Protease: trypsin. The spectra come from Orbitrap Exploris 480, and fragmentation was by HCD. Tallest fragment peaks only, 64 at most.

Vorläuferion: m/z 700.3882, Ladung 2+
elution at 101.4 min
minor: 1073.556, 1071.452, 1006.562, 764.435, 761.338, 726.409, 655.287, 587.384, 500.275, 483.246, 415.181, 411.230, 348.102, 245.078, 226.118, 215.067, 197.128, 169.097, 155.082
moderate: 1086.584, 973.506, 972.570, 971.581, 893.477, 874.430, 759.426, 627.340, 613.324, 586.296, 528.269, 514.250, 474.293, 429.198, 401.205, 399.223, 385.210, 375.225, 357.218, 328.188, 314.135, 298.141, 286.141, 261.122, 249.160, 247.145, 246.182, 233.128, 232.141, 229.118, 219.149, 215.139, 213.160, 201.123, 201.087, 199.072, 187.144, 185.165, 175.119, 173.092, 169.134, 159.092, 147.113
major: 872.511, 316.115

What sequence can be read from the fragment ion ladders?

Precursor at m/z 700.3882 and 2+, hence neutral mass 1398.762 Da.

y series | from C-terminus | start H2O + H+ (19.018):
y1 147.113: +128.095 = K
y2 246.182: +99.069 = V
y3 375.225: +129.043 = E
y4 474.293: +99.068 = V
y5 587.384: +113.091 = L/I
y7 759.426: +172.042 = possibly D + G (order not shown)
y8 872.511: +113.085 = L/I
y9 971.581: +99.070 = V
Mass difference, last y ion to MH+: 428.19 = an open gap

For the b series, read from the N-terminus and start from a proton (1.007):
b2 201.087: +200.080 = possibly A + E (order not shown)
b3 316.115: +115.028 = D
b4 429.198: +113.083 = L/I
b5 528.269: +99.071 = V

Putting the steps together: (200.080 Da)DLVL(172.042 Da)LVEVK. This is not a full sequence. Read L as L or I.

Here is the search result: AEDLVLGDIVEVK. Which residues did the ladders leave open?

AE accounts for the 200.080 gap (calc. 200.080).
GD accounts for the 172.042 gap (calc. 172.048).
The peptide's calculated mass is 1398.761 Da.

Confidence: 0.99
Peak annotations:
147.113 → y1
246.182 → y2
375.225 → y3
474.293 → y4
587.384 → y5
759.426 → y7
872.511 → y8
971.581 → y9
201.087 → b2
316.115 → b3
429.198 → b4
528.269 → b5
357.218 → y3-H2O
173.092 → a2
401.205 → a4
500.275 → a5
286.141 → internal LGD
328.188 → internal DLV
385.210 → internal VLGD
399.223 → internal LGDI